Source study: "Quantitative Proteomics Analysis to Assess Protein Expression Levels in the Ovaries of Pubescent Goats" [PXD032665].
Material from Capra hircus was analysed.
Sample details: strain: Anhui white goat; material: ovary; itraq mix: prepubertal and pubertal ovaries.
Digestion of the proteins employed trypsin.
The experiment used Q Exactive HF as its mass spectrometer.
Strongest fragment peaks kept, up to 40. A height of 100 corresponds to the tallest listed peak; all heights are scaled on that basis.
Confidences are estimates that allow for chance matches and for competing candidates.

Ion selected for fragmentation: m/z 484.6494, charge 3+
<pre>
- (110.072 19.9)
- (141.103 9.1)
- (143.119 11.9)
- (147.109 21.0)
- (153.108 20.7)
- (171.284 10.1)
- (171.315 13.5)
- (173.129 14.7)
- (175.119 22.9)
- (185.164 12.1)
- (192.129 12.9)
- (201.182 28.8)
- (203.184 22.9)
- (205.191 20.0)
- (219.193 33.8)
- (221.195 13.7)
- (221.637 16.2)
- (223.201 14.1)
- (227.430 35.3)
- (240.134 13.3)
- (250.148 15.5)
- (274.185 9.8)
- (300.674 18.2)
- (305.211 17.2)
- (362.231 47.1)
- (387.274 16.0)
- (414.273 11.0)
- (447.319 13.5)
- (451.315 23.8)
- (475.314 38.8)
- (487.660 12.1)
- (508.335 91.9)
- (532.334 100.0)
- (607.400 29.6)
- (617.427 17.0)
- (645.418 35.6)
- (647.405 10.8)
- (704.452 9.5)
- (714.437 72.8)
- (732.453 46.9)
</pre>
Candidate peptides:
1. (+304.21)-GLGLSIVGK(+304.21) 99%
Modifications: an iTRAQ 8-plex tag on the N-terminus and an iTRAQ 8-plex tag on K9
Elemental formula: C52[13C]14H118N16[15N]2O17
Calculated mass: 1450.9333 Da
Intensity explained: 54%
Bond coverage: 8 of 8
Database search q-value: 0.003
Observed mass: 1450.926 Da
Residues the ladder does not order: none
Fragment annotation:
intact tag 305.211
b1 362.231
a2 447.319
y1 451.315
b2 475.314
y2 508.335
b3 532.334
y3 607.400
a4 617.427
b4 645.418
a5 704.452
b5-H2O 714.437
b5 732.453